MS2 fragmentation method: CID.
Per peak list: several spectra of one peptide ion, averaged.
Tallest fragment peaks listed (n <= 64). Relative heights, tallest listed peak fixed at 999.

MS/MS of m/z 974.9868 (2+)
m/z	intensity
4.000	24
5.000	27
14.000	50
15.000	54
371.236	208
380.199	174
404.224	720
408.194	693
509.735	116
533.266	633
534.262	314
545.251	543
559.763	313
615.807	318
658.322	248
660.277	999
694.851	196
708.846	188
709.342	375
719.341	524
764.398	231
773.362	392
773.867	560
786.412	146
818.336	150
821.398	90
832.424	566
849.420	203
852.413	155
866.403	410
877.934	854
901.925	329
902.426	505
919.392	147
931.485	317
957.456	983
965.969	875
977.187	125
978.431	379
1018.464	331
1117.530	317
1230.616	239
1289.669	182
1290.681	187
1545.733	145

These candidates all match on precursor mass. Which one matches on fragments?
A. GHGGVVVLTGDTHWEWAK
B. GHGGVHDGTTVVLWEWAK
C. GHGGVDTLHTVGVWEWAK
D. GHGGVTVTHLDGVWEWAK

GHGGVHDGTTVVLWEWAK, choice B. Per candidate, the matched b and y ions number 14 for A, 23 for B, 13 for C and 14 for D.

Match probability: 0.99
Explained peaks:
- a5, 380.199
- y3, 404.224
- b5, 408.194
- b11 2+, 509.735
- y4, 533.266
- y4 iso1, 534.262
- b6, 545.251
- b13 2+, 615.807
- b7, 660.277
- b14 2+, 708.846
- y5, 719.341
- b15 2+, 773.362
- b15 2+ iso1, 773.867
- b9, 818.336
- y6, 832.424
- y15 2+, 849.420
- b16 2+, 866.403
- y16 2+, 877.934
- b17 2+, 901.925
- b17 2+ iso1, 902.426
- b10, 919.392
- y7, 931.485
- precursor-H2O 2+, 965.969
- b11, 1018.464
- b12, 1117.530
- b13, 1230.616
- y11, 1289.669
- y11 iso1, 1290.681
- b15, 1545.733